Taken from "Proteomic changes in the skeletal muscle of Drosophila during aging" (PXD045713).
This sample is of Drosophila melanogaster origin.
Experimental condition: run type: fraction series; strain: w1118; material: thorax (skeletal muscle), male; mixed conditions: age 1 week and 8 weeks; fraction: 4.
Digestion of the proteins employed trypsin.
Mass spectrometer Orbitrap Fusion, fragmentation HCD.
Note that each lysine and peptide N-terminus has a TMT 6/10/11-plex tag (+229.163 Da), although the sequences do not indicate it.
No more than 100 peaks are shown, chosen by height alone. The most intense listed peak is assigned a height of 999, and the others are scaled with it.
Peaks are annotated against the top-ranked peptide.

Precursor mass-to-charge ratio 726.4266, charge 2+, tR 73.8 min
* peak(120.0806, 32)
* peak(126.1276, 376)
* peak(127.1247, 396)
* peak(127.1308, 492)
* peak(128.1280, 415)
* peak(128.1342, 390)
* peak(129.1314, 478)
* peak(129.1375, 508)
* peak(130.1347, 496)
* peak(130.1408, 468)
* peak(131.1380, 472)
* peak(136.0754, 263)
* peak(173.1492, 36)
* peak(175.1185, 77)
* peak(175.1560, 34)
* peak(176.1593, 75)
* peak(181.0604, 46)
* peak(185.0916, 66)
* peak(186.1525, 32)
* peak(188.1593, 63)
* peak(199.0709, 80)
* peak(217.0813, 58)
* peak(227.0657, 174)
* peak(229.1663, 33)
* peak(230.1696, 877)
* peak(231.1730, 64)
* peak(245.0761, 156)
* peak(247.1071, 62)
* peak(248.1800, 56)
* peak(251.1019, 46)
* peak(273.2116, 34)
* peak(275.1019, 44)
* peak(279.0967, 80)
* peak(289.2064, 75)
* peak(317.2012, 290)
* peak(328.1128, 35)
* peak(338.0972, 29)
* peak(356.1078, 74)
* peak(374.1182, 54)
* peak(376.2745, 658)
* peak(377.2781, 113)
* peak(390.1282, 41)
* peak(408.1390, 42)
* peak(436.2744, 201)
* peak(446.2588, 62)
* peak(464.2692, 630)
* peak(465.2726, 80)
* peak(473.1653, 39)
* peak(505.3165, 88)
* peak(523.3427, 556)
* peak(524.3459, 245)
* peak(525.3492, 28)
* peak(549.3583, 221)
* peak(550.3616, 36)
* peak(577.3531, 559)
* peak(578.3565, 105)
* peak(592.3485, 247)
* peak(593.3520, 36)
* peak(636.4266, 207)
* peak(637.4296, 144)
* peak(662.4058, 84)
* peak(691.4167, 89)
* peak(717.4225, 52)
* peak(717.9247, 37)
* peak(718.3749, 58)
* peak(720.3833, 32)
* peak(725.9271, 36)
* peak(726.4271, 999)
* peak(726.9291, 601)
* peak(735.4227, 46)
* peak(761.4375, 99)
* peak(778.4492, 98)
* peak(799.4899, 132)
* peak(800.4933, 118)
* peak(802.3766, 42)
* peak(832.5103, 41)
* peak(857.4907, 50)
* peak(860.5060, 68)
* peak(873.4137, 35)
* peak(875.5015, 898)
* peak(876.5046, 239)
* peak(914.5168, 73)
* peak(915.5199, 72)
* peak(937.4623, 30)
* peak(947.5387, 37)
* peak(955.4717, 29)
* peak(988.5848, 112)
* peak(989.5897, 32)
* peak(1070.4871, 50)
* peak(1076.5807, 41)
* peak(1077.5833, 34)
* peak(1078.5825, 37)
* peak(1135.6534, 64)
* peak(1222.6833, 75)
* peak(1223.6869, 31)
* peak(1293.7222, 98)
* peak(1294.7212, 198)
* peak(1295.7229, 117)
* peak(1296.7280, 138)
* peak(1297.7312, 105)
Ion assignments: 376.2745: y1, 505.3165: y2, 592.3485: y3, 691.4167: y4, 778.4492: y5, 875.5015: y6, 988.5848: y7, 1135.6534: y8, 317.2012: b1, 464.2692: b2, 577.3531: b3, 761.4375: b5, 860.5060: b6, 947.5387: b7, 1076.5807: b8, 857.4907: y6-H2O, 446.2588: b2-H2O, 289.2064: a1, 436.2744: a2, 549.3583: a3, 832.5103: a6, 717.4225: p-H2O^2+, 726.4271: p^2+, 185.0916: internal PS, 199.0709: internal SE-H2O, 217.0813: internal SE, 120.0806: imm F, 230.1696: cleaved tag, 126.1276: reporter ion, 127.1247: reporter ion, 127.1308: reporter ion, 128.1280: reporter ion, 128.1342: reporter ion, 129.1314: reporter ion, 129.1375: reporter ion, 130.1347: reporter ion, 130.1408: reporter ion, 131.1380: reporter ion, 231.1730: cleaved tag 13C, 377.2781: y1 13C, 465.2726: b2 13C, 550.3616: a3 13C, 578.3565: b3 13C, 593.3520: y3 13C, 717.9247: p-H2O^2+ 13C, 726.9291: p^2+ 13C, 876.5046: y6 13C, 989.5897: y7 13C, 1077.5833: b8 13C, 1078.5825: b8 13C2
Interpretation: SFLPSVSEK
Confidence: 0.99
Next best: none found
Modified residues: only the fixed ones
Molecular formula: C61[13C]8H112N12[15N]2O19
Error: -3.5 ppm
Intensity explained: 74%
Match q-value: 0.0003
Protein: Ribosome biogenesis protein BOP1 homolog (CG5033, Q7K0Y1)
Residues: 271-279
Species: Drosophila melanogaster
Neutral mass: 1450.839 Da
Order taken from the database: none